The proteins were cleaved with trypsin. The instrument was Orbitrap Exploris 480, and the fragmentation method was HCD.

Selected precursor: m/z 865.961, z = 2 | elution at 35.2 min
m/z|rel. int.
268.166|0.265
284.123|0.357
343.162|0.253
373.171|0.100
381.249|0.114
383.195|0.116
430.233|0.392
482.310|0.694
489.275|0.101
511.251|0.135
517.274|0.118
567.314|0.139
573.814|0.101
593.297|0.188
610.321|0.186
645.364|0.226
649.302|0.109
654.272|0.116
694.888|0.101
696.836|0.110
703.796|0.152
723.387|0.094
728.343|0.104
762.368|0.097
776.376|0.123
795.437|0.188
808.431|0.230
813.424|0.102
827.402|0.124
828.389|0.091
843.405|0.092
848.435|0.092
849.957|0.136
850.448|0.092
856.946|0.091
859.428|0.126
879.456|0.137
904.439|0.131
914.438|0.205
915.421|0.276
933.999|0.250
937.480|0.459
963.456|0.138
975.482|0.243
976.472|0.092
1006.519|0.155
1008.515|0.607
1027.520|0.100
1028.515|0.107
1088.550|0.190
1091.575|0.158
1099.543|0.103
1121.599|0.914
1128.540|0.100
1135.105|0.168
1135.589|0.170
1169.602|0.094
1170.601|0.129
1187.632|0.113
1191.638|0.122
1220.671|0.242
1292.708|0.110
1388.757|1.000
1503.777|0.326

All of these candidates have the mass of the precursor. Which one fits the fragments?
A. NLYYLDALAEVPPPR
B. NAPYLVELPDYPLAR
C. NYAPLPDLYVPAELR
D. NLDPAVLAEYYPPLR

Choice D, NLDPAVLAEYYPPLR.

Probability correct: 0.99
Peak annotations: 268.166 internal PAV, 284.123 internal DPA, 343.162 b3, 381.249 internal PAVL, 383.195 internal DPAV, 482.310 y4, 511.251 b5, 593.297 b6-NH3, 610.321 b6, 645.364 y5, 694.888 y12++, 808.431 y6, 856.946 precursor-H2O++, 937.480 y7, 1008.515 y8, 1121.599 y9, 1220.671 y10, 1388.757 y12, 1503.777 y13